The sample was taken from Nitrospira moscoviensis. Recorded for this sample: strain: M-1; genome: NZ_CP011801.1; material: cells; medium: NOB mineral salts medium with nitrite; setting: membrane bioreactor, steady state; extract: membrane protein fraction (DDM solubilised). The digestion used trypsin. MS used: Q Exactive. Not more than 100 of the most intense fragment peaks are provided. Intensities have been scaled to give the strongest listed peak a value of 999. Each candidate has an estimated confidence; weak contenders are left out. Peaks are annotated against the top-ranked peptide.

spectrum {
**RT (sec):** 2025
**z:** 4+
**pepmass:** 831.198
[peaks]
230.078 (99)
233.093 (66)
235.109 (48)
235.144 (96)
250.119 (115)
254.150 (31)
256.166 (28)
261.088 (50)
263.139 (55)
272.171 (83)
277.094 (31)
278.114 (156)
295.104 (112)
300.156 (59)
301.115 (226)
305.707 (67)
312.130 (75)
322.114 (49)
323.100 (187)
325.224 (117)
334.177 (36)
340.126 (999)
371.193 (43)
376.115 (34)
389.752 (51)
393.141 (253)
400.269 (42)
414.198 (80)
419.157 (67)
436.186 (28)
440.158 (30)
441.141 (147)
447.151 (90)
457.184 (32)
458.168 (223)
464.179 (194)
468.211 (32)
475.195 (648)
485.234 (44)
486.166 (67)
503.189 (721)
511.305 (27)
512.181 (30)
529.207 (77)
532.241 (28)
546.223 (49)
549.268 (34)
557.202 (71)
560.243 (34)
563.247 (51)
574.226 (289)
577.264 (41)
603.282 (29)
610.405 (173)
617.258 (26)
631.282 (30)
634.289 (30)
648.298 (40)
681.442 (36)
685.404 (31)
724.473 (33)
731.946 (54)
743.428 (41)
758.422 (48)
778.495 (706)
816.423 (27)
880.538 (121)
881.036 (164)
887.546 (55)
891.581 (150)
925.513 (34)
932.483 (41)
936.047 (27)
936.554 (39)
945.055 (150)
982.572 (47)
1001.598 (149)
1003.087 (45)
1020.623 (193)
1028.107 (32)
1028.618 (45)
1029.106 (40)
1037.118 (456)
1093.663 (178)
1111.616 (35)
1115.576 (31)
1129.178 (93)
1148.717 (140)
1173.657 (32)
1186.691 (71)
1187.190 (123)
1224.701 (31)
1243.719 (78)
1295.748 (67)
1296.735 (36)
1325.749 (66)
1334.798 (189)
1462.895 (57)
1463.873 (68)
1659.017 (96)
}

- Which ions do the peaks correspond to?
  230.078 is internal ND; 235.109 is internal YA; 235.144 is internal VY-CO; 250.119 is internal NY-CO; 256.166 is internal AIA; 263.139 is internal VY; 272.171 is y2; 278.114 is internal NY; 300.156 is internal DAI; 301.115 is internal NDA; 305.707 is y5++; 312.130 is a3; 322.114 is b3-H2O; 323.100 is b3-NH3; 325.224 is internal PVK; 334.177 is internal YAV; 340.126 is b3; 371.193 is internal DAIA; 389.752 is y7++; 393.141 is internal YND; 400.269 is y3; 414.198 is internal NDAI; 464.179 is internal YNDA; 475.195 is a4; 486.166 is b4-NH3; 503.189 is b4; 511.305 is internal PVKW; 557.202 is b5-NH3; 574.226 is b5; 610.405 is y5; 681.442 is y6; 731.946 is y12++; 778.495 is y7; 880.538 is y15++; 881.036 is y15++ M+1; 891.581 is y8; 936.047 is y16-H2O++; 936.554 is y16-H2O++ M+1; 945.055 is y16++; 1001.598 is y17++; 1020.623 is y9; 1028.107 is y18-H2O++; 1028.618 is y18-H2O++ M+1; 1037.118 is y18++; 1093.663 is y19++; 1129.178 is y20++; 1148.717 is y10; 1186.691 is y21++; 1187.190 is y21++ M+1; 1243.719 is y22++; 1334.798 is y11; 1462.895 is y12; 1659.017 is y14

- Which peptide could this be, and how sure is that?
  (-17.03)-QNNYAVYNDAIAIETPVKWKELPAPIKPR
Certainty: 0.99

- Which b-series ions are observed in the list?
  b3, b4 and b5.

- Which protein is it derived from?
  Putative Nitrite oxidoreductase, cytochrome c containing membrane subunit (NITMOv2_3640, A0A0K2GHE3), residues 412 to 440.